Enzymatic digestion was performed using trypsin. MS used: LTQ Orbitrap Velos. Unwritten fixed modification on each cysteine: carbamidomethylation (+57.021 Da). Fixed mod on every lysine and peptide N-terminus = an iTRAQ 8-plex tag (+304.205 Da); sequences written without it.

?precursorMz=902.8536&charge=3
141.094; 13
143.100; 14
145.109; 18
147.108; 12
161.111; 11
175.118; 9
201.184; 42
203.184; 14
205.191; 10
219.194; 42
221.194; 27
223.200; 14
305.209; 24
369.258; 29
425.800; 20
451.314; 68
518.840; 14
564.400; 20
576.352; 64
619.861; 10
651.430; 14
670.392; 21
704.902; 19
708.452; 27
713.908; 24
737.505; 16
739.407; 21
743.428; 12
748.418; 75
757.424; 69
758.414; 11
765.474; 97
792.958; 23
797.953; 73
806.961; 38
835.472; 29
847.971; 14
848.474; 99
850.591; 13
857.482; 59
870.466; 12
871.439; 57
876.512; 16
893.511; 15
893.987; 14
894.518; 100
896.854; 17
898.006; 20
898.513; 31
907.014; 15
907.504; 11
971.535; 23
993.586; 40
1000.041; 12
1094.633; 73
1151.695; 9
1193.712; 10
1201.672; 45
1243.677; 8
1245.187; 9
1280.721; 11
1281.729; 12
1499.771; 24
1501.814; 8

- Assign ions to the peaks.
  intact tag 305.21
b1(2+) 369.26
b2(2+) 425.80
y1 451.31
b3(2+) 518.84
y2 564.40
b4(2+) 576.35
b5(2+) 619.86
y3 651.43
b6(2+) 670.39
b7-H2O(2+) 704.90
y4 708.45
b7(2+) 713.91
b1 737.51
b8-H2O(2+) 748.42
b8(2+) 757.42
y5 765.47
b9-H2O(2+) 797.95
b9(2+) 806.96
b10-H2O(2+) 848.47
b2 850.59
b10(2+) 857.48
y6-H2O 876.51
y6 894.52
p-H2O(3+) 896.85
b11-H2O(2+) 898.01
b11-H2O(2+) 13C 898.51
b11(2+) 907.01
b12(2+) 971.54
y7 993.59
b13(2+) 1000.04
y8 1094.63
b4 1151.70
y10 1280.72
y10 13C 1281.73

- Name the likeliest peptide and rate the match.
  * KIWDSTSSVTVQ[Deamidated]GGSLK	99%